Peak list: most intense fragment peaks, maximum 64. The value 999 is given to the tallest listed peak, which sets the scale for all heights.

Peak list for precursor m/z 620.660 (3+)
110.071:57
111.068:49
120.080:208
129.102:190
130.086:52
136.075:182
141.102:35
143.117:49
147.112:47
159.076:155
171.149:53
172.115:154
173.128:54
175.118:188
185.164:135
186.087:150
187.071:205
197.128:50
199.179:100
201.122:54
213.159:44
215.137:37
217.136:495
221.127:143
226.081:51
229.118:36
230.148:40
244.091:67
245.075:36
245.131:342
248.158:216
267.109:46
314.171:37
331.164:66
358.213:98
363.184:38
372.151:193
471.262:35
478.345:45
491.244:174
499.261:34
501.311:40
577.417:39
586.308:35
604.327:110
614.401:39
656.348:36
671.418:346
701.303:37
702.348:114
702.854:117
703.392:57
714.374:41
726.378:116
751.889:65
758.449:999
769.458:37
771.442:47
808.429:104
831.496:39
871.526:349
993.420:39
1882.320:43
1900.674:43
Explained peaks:
y1+	147.112
y2+	248.158
y3+	363.184
y5+	491.244
y6+	604.327
y7+	703.392
y8+	831.496
y13++	702.348
y14++	751.889
y15++	808.429
b2+	245.131
b3+	358.213
y1-H2O+	129.102
y1-NH3+	130.086
y2-H2O+	230.148
y6-H2O+	586.308
a2+	217.136
int. GAD	244.091
int. VVD	314.171
y13++ isotope	702.854
Top hit: MLIVVDENDKVIGADTK
Chance of being right: 0.99
Mods: none; Matched intensity: 33%; Bonds covered: 10 of 16; Protein: Isopentenyl-diphosphate delta-isomerase 2 (IDI2, Q9BXS1); Stretches of unproven order: M1-L2, V5-D9, G13-A14

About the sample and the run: Organism: Homo sapiens. Precursor fragmentation: HCD.